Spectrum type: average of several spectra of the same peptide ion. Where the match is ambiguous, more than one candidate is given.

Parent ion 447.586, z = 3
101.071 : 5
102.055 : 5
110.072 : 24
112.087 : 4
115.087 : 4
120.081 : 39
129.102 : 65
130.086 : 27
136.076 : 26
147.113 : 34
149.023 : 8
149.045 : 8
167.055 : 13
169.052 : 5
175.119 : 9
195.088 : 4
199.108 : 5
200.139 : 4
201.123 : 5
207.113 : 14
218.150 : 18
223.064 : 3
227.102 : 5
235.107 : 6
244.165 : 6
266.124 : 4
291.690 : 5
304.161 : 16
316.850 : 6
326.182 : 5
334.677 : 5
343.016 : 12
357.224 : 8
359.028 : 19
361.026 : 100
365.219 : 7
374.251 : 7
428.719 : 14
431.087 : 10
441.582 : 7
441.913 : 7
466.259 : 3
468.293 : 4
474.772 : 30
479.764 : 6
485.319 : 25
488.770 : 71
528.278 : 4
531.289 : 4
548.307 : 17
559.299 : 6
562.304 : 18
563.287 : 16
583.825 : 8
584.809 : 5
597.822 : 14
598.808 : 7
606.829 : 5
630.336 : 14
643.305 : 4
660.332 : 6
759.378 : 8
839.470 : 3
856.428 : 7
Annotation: y1 +K at 147.113, y2 +A at 218.150, y3 +F at 365.219, y5 +GH at 559.299, y6 +A at 630.336, y7 +E at 759.378, y8 +P at 856.428, y8++ at 428.719, b3 +RVT at 357.224, b4 +K at 485.319, b5++ +P at 291.690, b8 +EAG at 839.470, b9++ +H at 488.770, b10++ +F at 562.304, b11++ +A at 597.822, y1-H2O at 129.102, y1-NH3 at 130.086, y2-H2O at 200.139, y2-NH3 at 201.123, y11-H2O++ at 583.825, b2-NH3++ at 120.081, b4-NH3 at 468.293, b9-H2O++ at 479.764, precursor-H2O+++ at 441.582, precursor-NH3+++ at 441.913, internal-GH at 195.088, internal-PE-CO at 199.108, internal-PE at 227.102, internal-AGH at 266.124, imm E at 102.055, imm H at 110.072, imm R-NH3 at 112.087
Possible identities:
* RVTKPEAGHFAK (almost certain)
Modified residues: none
Chemical formula: C60H97N19O16
Calculated mass: 1339.7361 Da
Bonds covered: 9 of 11
Protein match: Large ribosomal subunit protein uL3 (rplC, P60438)
Taxon: Escherichia coli
Order taken from the database: R1-T3

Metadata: Species: Escherichia coli. MS/MS fragmentation: HCD.